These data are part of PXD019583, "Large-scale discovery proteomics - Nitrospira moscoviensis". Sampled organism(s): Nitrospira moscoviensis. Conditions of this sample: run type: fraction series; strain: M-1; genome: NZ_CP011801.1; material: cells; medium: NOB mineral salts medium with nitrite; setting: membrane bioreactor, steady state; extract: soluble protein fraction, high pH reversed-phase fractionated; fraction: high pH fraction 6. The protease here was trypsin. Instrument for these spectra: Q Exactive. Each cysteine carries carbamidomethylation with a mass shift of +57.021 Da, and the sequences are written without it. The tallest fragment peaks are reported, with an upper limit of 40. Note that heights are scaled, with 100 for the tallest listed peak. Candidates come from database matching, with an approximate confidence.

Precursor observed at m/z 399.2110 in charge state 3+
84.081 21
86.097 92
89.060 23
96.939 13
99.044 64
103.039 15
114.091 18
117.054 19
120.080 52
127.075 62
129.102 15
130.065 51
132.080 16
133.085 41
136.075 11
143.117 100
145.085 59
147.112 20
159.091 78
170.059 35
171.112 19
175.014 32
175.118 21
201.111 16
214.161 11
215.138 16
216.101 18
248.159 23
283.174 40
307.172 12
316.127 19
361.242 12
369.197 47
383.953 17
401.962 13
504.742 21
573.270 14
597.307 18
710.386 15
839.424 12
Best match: AVWELLDHGR 99%
Mods: none
Molecular formula: C54H82N16O15
Matched intensity: 35%
Source protein: dTDP-4-dehydrorhamnose reductase (NITMOv2_4840, A0A0K2GJS6)
Observed mass: 1194.611 Da
Assigned peaks: y1 (175.118), y3 (369.197), y5 (597.307), y6 (710.386), y7 (839.424), b2 (171.112), y8-NH3²⁺ (504.742), a2 (143.117), imm(L/I) (86.097), imm(W) (159.091)